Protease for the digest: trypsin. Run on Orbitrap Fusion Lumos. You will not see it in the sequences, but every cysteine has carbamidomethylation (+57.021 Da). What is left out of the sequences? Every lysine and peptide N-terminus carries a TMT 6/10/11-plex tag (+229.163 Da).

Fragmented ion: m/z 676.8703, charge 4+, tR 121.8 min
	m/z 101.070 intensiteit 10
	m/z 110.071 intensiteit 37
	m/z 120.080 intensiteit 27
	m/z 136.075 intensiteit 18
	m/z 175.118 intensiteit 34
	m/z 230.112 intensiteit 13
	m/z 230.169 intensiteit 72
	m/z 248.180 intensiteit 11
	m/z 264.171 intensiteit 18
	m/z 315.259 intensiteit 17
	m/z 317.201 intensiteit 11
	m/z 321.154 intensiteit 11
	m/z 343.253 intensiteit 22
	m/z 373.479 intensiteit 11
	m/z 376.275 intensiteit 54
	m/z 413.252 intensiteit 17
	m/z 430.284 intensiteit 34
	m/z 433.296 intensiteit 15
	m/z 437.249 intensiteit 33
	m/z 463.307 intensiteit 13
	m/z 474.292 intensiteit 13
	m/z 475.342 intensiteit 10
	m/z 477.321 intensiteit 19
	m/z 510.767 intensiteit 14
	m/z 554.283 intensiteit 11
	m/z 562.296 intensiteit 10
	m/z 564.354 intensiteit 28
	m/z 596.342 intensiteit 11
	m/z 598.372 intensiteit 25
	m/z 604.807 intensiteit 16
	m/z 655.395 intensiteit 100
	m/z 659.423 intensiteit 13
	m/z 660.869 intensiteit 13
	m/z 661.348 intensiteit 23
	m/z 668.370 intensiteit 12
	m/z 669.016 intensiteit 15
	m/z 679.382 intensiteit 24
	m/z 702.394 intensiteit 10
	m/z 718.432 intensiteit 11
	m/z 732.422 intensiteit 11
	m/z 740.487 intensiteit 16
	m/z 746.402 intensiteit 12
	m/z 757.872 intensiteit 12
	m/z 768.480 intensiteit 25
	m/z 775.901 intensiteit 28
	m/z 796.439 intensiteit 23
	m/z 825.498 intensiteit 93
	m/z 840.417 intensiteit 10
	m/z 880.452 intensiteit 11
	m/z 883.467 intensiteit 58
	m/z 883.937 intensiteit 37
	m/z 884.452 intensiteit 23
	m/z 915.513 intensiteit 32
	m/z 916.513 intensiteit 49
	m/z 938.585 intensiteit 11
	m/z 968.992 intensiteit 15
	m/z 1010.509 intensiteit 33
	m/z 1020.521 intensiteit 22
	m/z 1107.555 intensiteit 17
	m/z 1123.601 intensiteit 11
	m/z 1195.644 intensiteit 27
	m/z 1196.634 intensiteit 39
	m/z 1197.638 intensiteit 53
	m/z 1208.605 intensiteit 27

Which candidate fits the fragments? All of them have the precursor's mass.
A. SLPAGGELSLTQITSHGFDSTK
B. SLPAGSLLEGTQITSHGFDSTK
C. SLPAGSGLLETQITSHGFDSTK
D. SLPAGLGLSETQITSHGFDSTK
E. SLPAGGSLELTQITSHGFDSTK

The answer is D.

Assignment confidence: 99%
Peaks accounted for:
- 101.070: immonium Q
- 110.071: immonium H
- 120.080: immonium F
- 230.112: internal TQ
- 230.169: tag ion
- 317.201: b1
- 376.275: y1
- 430.284: b2
- 477.321: y2
- 510.767: y7(2+)
- 554.283: y8(2+)
- 564.354: y3
- 598.372: b4
- 604.807: y9(2+)
- 655.395: b5
- 661.348: y10(2+)
- 679.382: y4
- 740.487: a6
- 768.480: b6
- 775.901: y12(2+)
- 825.498: b7
- 840.417: y13(2+)
- 883.467: y6
- 883.937: y14(2+)
- 938.585: b8
- 968.992: y16(2+)
- 1020.521: y7
- 1107.555: y8
- 1208.605: y9